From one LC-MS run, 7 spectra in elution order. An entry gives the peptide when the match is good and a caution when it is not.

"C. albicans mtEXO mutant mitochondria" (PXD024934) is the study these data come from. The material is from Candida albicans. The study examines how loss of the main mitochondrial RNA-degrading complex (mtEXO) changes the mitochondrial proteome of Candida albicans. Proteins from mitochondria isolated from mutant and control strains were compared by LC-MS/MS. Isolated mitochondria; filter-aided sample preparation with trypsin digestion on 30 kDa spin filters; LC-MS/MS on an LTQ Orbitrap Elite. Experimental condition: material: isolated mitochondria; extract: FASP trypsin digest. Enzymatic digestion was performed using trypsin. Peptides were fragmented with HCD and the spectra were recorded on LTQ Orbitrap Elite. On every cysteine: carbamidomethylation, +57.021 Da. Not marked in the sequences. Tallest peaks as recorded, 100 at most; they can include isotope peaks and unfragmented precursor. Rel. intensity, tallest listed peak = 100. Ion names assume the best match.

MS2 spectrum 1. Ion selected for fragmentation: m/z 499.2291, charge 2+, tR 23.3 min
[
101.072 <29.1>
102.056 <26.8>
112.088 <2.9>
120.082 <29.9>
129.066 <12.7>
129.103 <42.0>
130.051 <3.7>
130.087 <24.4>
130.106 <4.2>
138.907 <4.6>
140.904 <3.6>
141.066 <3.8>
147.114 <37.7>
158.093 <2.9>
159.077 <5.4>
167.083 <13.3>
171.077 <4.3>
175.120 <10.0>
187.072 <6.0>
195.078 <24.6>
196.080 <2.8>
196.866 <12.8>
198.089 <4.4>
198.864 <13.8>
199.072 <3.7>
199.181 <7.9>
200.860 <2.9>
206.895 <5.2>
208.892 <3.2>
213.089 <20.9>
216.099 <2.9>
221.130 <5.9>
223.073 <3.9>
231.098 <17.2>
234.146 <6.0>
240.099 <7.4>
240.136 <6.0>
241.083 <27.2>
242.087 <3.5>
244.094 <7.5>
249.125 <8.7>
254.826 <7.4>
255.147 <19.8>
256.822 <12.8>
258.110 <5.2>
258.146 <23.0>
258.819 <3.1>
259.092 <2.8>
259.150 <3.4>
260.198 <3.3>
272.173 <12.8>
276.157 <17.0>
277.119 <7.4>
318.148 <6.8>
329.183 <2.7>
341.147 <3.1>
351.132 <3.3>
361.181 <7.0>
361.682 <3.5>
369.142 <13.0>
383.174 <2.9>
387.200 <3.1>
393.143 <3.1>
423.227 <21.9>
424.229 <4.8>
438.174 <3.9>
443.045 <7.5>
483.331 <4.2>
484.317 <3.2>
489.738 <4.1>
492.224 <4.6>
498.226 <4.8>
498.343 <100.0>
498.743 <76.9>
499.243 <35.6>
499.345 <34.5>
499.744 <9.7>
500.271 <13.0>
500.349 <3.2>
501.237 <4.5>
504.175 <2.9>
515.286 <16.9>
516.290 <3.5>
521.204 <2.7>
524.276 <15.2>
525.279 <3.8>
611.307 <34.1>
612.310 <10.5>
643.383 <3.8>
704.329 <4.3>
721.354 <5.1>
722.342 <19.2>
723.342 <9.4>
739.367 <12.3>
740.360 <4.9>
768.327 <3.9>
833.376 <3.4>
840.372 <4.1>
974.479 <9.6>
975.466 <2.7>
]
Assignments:
- 147.11: y1
- 276.16: y2
- 423.23: y3
- 524.28: y4
- 611.31: y5
- 739.37: y6
- 259.09: b2
- 129.10: y1-H2O
- 130.09: y1-NH3
- 258.15: y2-H2O
- 721.35: y6-H2O
- 722.34: y6-NH3
- 361.18: y6-H2O++
- 241.08: b2-H2O
- 369.14: b3-H2O
- 102.06: a1
- 231.10: a2
- 101.07: immonium Q
- 120.08: immonium F
- 130.11: y1-H2O iso1
- 242.09: b2-H2O iso1
- 259.15: y2-H2O iso1
- 361.68: y6-H2O++ iso1
- 424.23: y3 iso1
- 525.28: y4 iso1
- 612.31: y5 iso1
- 723.34: y6-NH3 iso1
Peptide: EEQSTFEK (prob. 0.98)

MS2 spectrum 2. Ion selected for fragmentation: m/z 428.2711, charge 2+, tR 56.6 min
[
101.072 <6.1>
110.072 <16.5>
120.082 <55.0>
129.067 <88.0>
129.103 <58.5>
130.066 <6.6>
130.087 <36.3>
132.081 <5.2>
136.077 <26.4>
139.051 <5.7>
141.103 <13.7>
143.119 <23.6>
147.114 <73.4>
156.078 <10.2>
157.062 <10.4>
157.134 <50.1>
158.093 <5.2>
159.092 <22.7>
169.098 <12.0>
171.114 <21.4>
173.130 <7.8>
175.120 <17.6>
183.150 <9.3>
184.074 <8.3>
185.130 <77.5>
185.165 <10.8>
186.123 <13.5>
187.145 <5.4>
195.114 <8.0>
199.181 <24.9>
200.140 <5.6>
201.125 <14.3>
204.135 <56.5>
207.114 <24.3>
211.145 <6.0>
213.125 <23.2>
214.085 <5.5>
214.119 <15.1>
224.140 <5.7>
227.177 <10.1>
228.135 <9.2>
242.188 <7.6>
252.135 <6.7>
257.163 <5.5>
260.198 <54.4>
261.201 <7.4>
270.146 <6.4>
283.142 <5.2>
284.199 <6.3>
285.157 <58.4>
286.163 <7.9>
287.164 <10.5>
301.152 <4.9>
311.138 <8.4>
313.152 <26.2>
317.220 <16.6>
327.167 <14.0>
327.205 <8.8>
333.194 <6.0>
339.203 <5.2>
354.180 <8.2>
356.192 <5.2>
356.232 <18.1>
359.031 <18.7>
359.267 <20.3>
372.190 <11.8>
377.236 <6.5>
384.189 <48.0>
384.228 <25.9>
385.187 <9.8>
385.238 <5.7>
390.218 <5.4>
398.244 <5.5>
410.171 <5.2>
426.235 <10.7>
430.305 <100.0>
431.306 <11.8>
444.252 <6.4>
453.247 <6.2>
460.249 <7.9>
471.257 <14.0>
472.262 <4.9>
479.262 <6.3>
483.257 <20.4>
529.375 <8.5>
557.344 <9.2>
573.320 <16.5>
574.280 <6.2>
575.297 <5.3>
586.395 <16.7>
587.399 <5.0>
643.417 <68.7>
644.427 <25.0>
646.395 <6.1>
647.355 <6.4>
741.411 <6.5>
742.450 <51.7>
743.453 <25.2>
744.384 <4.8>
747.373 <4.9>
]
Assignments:
- 147.11: y1
- 260.20: y2
- 317.22: y3
- 430.31: y4
- 742.45: y7
- 211.15: b2
- 339.20: b3
- 426.24: b4
- 129.10: y1-H2O
- 130.09: y1-NH3
- 242.19: y2-H2O
- 183.15: a2
- 398.24: a4
- 284.20: int. LGI
- 313.15: int. PQS
- 483.26: int. PQSLG
- 101.07: immonium Q
- 261.20: y2 iso1
- 431.31: y4 iso1
- 743.45: y7 iso1
Peptide: IPQSLGIK (prob. 0.90)

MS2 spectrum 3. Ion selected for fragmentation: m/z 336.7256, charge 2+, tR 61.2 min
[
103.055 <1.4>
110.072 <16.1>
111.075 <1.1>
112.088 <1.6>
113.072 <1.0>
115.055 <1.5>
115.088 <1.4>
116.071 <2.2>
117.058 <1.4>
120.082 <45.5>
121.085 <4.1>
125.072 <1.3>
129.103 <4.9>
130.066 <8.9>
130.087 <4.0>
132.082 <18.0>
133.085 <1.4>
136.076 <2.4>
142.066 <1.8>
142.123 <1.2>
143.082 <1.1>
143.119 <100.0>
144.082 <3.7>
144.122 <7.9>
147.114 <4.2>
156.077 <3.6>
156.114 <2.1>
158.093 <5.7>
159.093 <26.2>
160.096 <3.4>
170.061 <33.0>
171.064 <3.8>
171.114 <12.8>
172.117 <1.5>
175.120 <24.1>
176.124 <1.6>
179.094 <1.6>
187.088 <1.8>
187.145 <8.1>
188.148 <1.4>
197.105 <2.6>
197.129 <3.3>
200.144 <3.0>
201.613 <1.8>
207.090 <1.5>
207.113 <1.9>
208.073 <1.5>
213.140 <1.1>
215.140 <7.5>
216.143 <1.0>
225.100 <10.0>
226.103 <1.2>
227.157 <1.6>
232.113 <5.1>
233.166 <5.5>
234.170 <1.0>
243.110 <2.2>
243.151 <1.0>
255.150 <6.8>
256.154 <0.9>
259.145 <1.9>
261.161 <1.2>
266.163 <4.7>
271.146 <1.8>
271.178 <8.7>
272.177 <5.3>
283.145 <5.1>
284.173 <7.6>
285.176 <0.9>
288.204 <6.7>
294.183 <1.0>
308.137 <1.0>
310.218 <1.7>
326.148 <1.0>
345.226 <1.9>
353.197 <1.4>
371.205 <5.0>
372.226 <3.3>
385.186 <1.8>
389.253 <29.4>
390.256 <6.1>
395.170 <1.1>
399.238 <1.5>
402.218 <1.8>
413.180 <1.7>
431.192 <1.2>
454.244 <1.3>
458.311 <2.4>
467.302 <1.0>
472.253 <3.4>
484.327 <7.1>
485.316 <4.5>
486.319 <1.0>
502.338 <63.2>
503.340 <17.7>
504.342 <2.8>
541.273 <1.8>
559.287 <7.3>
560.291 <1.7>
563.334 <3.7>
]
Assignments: none
Peptide: unknown

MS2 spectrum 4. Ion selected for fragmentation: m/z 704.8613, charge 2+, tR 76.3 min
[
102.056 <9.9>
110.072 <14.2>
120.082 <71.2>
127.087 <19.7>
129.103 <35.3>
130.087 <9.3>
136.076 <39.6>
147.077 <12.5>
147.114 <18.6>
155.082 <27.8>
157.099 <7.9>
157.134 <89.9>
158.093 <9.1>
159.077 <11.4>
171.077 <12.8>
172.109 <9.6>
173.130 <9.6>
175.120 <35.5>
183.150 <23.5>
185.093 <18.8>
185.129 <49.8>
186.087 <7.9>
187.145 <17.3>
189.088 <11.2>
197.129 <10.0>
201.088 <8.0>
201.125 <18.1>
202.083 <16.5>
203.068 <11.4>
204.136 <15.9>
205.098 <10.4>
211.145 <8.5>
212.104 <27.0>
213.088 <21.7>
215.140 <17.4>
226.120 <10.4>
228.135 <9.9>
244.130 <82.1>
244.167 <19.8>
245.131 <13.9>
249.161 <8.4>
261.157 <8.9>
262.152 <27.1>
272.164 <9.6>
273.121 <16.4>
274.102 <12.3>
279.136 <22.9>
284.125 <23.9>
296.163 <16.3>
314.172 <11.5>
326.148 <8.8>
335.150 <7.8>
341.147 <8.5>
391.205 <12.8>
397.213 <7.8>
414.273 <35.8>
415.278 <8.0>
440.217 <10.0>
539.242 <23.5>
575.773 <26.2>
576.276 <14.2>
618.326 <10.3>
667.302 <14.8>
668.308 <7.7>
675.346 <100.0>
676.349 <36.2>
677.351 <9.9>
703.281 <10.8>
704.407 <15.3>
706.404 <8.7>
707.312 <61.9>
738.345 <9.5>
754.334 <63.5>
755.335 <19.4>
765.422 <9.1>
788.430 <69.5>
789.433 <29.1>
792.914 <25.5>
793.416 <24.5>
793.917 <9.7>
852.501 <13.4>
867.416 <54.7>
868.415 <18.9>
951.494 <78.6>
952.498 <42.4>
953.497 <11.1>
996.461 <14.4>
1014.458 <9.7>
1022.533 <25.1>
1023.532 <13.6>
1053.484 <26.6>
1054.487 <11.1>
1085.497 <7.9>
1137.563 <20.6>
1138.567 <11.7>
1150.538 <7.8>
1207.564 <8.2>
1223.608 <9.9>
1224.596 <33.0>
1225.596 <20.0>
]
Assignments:
- 175.12: y1
- 157.10: b2
- 244.13: b3
- 391.21: b4
- 618.33: b6
- 158.09: y1-NH3
- 226.12: b3-H2O
- 129.10: a2
- 102.06: immonium E
- 120.08: immonium F
- 245.13: b3 iso1
Peptide: GVSFLNSGTIEER (prob. 0.25)

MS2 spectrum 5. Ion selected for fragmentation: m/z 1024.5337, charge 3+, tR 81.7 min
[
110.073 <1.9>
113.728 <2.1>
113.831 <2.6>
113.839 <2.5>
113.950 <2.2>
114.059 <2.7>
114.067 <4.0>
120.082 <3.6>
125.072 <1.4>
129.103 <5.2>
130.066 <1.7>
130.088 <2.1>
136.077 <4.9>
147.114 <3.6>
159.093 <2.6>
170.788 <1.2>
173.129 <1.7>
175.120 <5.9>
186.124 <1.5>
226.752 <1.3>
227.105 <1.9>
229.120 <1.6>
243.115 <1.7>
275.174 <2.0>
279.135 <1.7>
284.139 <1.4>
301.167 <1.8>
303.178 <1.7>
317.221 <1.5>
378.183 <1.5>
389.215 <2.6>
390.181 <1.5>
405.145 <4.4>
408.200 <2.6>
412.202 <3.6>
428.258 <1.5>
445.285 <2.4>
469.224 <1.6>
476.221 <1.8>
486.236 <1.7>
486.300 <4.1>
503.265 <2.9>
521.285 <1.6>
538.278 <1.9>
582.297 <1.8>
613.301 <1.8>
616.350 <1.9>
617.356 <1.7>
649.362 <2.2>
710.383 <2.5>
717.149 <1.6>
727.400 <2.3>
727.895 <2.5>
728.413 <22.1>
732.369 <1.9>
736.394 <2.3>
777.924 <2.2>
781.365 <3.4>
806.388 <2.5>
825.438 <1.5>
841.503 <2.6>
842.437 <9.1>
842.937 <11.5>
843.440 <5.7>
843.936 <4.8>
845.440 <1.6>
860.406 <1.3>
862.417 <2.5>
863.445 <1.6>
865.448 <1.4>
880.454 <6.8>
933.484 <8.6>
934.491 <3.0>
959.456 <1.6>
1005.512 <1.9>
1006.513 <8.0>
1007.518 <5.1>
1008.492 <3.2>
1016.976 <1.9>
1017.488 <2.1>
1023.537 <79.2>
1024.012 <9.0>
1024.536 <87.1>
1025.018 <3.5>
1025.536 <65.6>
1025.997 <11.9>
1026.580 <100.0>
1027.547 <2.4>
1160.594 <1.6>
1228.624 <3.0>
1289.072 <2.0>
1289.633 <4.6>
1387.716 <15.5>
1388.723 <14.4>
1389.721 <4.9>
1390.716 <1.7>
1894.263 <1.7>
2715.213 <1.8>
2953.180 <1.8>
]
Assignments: none
Peptide: unassigned

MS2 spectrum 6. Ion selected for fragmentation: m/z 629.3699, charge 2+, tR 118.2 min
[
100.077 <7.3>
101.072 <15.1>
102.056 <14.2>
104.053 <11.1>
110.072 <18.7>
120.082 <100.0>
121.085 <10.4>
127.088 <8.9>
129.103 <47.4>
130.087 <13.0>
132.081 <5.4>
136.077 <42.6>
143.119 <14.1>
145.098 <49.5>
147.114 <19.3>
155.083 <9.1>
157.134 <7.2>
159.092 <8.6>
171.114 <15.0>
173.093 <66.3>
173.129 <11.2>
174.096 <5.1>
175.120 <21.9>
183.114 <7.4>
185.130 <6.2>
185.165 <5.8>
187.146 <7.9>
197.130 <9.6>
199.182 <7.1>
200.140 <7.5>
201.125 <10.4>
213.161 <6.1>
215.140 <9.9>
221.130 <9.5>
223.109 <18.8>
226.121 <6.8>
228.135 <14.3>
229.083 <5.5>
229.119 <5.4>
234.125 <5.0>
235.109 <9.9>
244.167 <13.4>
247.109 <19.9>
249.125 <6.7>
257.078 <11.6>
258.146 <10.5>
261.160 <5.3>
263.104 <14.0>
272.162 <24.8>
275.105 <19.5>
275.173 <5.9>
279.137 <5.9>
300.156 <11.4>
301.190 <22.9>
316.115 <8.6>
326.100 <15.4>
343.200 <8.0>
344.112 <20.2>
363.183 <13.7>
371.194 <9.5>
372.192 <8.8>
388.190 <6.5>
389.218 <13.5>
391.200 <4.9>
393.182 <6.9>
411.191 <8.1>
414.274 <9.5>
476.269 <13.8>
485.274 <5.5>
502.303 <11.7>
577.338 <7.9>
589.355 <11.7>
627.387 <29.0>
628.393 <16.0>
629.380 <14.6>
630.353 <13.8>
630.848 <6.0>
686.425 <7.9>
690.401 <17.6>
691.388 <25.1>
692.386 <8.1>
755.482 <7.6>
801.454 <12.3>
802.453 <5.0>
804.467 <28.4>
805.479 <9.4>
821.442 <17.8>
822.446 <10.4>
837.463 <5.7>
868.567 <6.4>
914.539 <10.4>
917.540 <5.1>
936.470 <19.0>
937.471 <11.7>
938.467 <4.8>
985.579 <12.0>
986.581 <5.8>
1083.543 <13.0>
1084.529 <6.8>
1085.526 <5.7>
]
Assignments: none
Peptide: no reliable match
Some peaks fit a peptide that may have been co-isolated: ATFDMTLIGMR/2 at m/z 628.32, with b2 173.09, y1 175.12, y3 363.18, y4 476.27, y6 690.40, y7 821.44, y8 936.47

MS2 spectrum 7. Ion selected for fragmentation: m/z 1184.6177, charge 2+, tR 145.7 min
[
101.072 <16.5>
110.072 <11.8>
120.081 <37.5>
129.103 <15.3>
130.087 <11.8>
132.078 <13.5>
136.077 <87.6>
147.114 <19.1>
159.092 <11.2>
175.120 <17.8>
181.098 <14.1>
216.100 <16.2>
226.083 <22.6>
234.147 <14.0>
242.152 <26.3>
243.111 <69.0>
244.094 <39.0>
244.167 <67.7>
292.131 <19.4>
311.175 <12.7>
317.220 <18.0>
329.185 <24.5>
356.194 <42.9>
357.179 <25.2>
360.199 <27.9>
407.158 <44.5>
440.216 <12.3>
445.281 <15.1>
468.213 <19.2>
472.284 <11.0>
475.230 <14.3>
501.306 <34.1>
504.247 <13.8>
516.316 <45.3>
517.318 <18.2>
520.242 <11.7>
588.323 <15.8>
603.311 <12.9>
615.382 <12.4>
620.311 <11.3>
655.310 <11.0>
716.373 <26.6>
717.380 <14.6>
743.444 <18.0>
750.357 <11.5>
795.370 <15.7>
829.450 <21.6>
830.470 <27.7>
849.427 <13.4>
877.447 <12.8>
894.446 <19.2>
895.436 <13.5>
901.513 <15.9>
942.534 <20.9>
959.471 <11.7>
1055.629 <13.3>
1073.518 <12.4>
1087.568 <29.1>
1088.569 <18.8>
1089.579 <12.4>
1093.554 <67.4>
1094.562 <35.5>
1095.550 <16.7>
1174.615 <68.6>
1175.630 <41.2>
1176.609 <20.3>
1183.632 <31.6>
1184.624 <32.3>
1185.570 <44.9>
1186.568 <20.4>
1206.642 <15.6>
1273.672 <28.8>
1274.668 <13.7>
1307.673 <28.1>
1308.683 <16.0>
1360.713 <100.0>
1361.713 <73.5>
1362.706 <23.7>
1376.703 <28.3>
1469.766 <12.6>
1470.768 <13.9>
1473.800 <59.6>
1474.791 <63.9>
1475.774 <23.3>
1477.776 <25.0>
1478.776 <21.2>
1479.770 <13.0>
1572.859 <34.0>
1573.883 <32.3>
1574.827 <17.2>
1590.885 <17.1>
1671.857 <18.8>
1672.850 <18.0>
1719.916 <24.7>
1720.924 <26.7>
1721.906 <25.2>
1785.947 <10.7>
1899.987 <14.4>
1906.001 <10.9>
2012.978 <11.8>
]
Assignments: none
Peptide: no confident match